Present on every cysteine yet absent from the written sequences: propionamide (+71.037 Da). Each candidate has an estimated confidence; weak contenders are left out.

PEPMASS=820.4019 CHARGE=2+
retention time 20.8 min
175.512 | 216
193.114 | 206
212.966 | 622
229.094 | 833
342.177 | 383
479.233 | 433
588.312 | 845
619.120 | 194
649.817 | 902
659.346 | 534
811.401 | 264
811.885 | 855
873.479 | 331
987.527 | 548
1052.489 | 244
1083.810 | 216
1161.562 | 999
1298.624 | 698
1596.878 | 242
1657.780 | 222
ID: NNIHCNTIAPTAGSR
Certainty: near certain, 99%
Other candidates: none in contention
Modifications: only the fixed ones | Formula: C66H110N24O23S | Theoretical neutral mass: 1638.7896 Da | Precursor mass error: -0.2 ppm | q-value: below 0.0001 | Precursor neutral mass: 1638.789 Da
Fragment assignments:
ion	m/z
y11	1161.562
y12^2	649.817
p-NH3^2	811.885
y6	588.312
b2	229.094
y12	1298.624
y10	987.527
y7	659.346
b4	479.233
b3	342.177
y9	873.479
p-H2O^2	811.401
b9	1052.489

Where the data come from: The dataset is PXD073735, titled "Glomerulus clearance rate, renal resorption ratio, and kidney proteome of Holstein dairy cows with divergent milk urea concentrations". The sample originates from Bos taurus. Digestion was done with trypsin. The measurements were made on Q Exactive HF.